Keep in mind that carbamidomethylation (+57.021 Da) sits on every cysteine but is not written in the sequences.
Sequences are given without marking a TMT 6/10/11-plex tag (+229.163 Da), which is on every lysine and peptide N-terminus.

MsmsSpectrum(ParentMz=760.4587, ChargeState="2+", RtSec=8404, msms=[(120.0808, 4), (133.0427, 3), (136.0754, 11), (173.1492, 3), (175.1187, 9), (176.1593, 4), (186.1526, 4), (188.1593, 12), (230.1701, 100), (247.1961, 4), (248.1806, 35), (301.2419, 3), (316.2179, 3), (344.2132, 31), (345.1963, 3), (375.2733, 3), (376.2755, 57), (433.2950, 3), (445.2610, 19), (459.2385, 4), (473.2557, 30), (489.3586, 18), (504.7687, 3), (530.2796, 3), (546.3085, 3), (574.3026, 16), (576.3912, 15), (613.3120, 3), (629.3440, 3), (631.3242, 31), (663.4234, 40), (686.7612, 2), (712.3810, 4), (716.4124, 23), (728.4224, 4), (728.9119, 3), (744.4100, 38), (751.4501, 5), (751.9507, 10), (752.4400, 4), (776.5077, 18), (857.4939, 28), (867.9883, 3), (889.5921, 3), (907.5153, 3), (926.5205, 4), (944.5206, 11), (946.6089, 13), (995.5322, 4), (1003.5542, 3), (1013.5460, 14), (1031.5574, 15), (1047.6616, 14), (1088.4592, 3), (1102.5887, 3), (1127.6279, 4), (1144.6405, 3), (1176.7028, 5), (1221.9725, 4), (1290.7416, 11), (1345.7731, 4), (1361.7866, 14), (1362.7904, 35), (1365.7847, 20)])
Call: NETGLLSSIK - 99%
Modifications: only the fixed ones
Formula: C61[13C]8H120N14[15N]2O21
Theoretical neutral mass: 1518.9023 Da
Mass error: +0.4 ppm
Cleavages seen: 9 of 9
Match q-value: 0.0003
Protein: CTD small phosphatase-like protein 2 (CTDSPL2, Q05D32)
Position in protein: 44-53
Protein's organism: Homo sapiens
Neutral mass: 1518.903 Da
Order not shown by the fragments: none
Peak labels:
230.17 → whole tag
316.22 → a1
344.21 → b1
376.28 → y1
445.26 → a2
473.26 → b2
489.36 → y2
546.31 → a3
574.30 → b3
576.39 → y3
613.31 → b4-H2O
631.32 → b4
663.42 → y4
716.41 → a5
744.41 → b5
751.45 → parent-H2O^2
751.95 → parent-NH3^2
776.51 → y5
857.49 → b6
889.59 → y6
926.52 → b7-H2O
944.52 → b7
946.61 → y7
1013.55 → b8-H2O
1031.56 → b8
1047.66 → y8
1144.64 → b9
1176.70 → y9

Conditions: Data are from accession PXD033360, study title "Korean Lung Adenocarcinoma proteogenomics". Sample: Homo sapiens. The proteins had been digested by trypsin. Fragmentation by HCD; spectra measured on Q Exactive.